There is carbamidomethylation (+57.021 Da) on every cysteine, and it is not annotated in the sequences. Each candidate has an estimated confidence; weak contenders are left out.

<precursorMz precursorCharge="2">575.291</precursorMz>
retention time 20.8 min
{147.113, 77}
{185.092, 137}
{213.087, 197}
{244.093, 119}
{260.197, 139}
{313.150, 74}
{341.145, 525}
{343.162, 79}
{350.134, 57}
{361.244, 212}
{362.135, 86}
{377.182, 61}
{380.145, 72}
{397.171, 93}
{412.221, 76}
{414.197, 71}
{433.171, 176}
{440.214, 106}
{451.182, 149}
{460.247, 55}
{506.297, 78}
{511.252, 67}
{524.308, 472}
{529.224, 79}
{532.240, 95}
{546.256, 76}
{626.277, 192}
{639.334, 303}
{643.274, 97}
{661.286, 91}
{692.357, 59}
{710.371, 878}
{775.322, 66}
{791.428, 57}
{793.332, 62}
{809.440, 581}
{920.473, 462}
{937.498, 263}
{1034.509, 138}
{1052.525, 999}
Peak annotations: y1 = 147.113, y2 = 260.197, y3 = 361.244, y4 = 524.308, y5 = 639.334, y6 = 710.371, y7 = 809.440, y8 = 937.498, y9 = 1052.525, b2 = 213.087, b3 = 341.145, b4 = 440.214, b5 = 511.252, b6 = 626.277, y4-H2O = 506.297, y6-H2O = 692.357, y7-H2O = 791.428, y8-NH3 = 920.473, y8-H2O²⁺ = 460.247, y9-H2O = 1034.509, a2 = 185.092, a3 = 313.150, a4 = 412.221, int(DQ) = 244.093, int(DQV) = 343.162, int(ADY) = 350.134, int(DYT-H2O) = 362.135, int(DYT) = 380.145, int(DQVA) = 414.197, int(ADYT) = 451.182
What it could be: {"PDQVADYTLK": "high, 99%"}
Modified residues: none
Elemental formula: C51H80N12O18
Matched intensity: 88%
Cleavages seen: 9 of 9
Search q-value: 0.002
Neutral mass: 1148.567 Da
Order taken from the database: none

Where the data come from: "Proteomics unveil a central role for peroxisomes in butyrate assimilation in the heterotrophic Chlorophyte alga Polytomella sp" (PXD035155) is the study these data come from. The specimen is from Polytomella sp. SAG 198.80. Recorded for this sample: strain: SAG 198.80; material: cells; medium: HBP medium with butyrate (1 gC/L); time: exponential growth phase. Proteins were proteolysed with trypsin. Analysis was carried out on Q Exactive HF.